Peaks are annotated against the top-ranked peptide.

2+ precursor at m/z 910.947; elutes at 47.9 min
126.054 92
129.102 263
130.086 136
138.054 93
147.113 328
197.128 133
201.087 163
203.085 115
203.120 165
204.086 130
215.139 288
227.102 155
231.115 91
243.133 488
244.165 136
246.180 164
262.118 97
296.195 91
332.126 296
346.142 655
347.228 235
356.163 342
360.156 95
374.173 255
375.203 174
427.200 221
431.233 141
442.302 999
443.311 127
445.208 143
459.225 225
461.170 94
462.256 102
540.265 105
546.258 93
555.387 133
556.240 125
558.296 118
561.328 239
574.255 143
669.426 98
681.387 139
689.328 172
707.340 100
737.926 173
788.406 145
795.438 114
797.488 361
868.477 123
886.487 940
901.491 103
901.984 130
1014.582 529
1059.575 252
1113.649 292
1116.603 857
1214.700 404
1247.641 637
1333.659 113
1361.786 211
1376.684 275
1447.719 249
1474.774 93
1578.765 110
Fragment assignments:
- 442.302: y4
- 1116.603: y11
- 1247.641: y12
- 243.133: b2
- 797.488: y8
- 356.163: b3-H2O
- 147.113: y1
- 332.126: MAE internal
- 215.139: a2
- 1376.684: y13
- 129.102: y1-H2O
- 374.173: b3
- 1059.575: y10
- 1447.719: y14
- 427.200: b4-H2O
- 246.180: y2
- 201.087: AE internal
- 445.208: b4
- 574.255: b5
- 130.086: y1-NH3
- 197.128: PV internal
- 555.387: y5
- 556.240: b5-H2O
- 203.085: MA internal
- 1578.765: y15
- 669.426: y6
- 546.258: a5
- 296.195: PVV internal
Potential peptides:
- ELMAEMGFDGANLPVVK (confidence 0.99)
Molecular formula: C80H129N19O25S2
Theoretical neutral mass: 1819.8848 Da
Cleavages seen: 12 of 16
Precursor neutral mass: 1819.879 Da
Stretches of unproven order: E1-L2, F8-D9, G10-A11, P14-V15

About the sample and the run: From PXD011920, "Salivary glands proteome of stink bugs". Conditions of this sample: material: salivary glands (mature females); extract: soluble protein, trypsin digest. The protease here was trypsin. MS used: Q Exactive Plus.